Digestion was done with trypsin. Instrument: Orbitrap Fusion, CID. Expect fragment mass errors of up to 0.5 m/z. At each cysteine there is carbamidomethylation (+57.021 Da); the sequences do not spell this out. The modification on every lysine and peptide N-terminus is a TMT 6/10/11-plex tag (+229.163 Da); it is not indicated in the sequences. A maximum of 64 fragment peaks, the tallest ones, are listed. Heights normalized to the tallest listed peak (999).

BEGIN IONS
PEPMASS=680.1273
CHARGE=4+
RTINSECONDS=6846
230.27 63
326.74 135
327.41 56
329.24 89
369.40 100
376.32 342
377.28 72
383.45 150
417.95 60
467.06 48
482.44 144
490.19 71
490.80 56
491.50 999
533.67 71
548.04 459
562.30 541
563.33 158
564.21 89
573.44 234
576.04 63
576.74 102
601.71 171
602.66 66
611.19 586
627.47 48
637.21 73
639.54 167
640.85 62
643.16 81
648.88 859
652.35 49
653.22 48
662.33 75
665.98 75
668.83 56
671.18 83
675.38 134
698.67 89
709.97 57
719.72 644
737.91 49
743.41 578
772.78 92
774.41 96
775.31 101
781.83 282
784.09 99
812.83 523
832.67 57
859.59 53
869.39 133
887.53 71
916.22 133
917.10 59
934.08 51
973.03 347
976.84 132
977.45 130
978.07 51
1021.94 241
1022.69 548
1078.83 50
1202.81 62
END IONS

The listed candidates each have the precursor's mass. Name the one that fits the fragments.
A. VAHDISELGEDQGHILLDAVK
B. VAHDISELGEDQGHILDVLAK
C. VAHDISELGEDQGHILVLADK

C fits best. Tally of matched b and y ions: 24 for A, 24 for B and 29 for C.

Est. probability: 99%
Assignments:
mz,ion
326.74,b(4)++
329.24,b(1)+
376.32,y(1)+
377.28,y(1)+ isotope
383.45,b(5)++
491.50,y(2)+ or b(7)++
548.04,b(8)++
562.30,y(3)+
563.33,y(3)+ isotope
573.44,b(14)+++
576.74,b(9)++
611.19,b(15)+++
640.85,b(10)++
648.88,b(16)+++
652.35,b(4)+
675.38,y(4)+
698.67,b(11)++
719.72,y(11)++ or b(18)+++
743.41,b(19)+++
774.41,y(5)+
781.83,b(13)-H2O++ or b(20)+++
784.09,y(12)++
812.83,y(13)++
859.59,b(14)++
869.39,y(14)++ or y(6)-H2O+
887.53,y(6)+
916.22,b(15)++
976.84,y(16)++
1021.94,b(17)++
1078.83,b(18)++